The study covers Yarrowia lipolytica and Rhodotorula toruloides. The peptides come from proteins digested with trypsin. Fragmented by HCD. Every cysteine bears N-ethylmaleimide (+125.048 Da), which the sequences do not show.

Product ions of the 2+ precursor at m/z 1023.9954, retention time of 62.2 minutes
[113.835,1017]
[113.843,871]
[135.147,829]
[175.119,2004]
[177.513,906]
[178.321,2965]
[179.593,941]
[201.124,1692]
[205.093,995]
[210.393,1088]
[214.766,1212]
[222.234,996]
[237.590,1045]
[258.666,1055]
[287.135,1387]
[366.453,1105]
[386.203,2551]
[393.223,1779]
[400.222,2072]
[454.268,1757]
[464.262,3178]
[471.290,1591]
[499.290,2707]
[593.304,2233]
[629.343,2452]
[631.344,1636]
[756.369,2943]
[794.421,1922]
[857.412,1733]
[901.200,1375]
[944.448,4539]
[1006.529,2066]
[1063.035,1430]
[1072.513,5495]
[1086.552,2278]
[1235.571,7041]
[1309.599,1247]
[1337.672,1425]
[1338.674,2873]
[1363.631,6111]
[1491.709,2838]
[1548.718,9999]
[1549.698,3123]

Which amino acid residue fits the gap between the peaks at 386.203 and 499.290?
The gap comes to 113.087. The residue that fits is leucine or isoleucine (L/I), residue mass 113.084.

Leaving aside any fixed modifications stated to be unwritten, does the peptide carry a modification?
No, none.

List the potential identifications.
VTANLGQQYQSTYEAFAR, secure

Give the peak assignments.
175.119  y1
201.124  b2
287.135  int TAN
386.203  b4
393.223  y3
400.222  int TANL
464.262  y4
471.290  a5
499.290  b5
593.304  y5
756.369  y6
794.421  b8-H2O
857.412  y7
944.448  y8
1072.513  y9
1235.571  y10
1363.631  y11
1491.709  y12
1548.718  y13

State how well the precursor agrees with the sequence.
m/z calculated: 1023.9976. Resulting error: -2.2 ppm.